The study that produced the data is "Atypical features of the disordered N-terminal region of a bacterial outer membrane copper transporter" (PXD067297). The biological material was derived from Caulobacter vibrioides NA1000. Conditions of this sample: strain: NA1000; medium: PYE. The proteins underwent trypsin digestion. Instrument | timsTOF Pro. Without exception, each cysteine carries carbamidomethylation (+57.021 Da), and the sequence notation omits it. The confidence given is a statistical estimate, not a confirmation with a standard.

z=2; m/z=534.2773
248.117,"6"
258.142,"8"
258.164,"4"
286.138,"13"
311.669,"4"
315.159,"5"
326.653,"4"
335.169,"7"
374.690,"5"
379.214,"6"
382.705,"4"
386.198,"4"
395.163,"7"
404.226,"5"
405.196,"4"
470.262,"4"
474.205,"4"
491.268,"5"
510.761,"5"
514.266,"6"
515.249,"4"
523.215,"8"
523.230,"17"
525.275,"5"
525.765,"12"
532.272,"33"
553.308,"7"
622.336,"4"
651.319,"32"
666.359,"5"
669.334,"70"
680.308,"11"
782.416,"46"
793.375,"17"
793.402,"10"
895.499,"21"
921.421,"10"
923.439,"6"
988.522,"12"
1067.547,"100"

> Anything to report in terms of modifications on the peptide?
No modification to report.

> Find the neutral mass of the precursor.
Result 1066.540 Da; calc: (m/z − 1.00728) × 2.

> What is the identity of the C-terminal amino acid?
K (lysine).

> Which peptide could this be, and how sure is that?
{"GDLLHQEQK": 0.99}

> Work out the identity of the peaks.
532.272 y4, 669.334 y5, 335.169 y5++, 782.416 y6, 895.499 y7, 286.138 b3, 793.375 b7, 386.198 y3-H2O, 514.266 y4-H2O, 515.249 y4-NH3, 651.319 y5-H2O, 326.653 y5-NH3++, 382.705 y6-H2O++, 258.142 a3, 525.275 prec-H2O++, 525.765 prec-NH3++, 1067.547 prec

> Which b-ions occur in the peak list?
b3 and b7.

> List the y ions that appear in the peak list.
y4, y5, y6 and y7.

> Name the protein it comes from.
HAD superfamily hydrolase (CCNA_02908, A0A0H3CAA1), residues 125 to 133.

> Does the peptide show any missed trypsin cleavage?
Missed cleavages: none.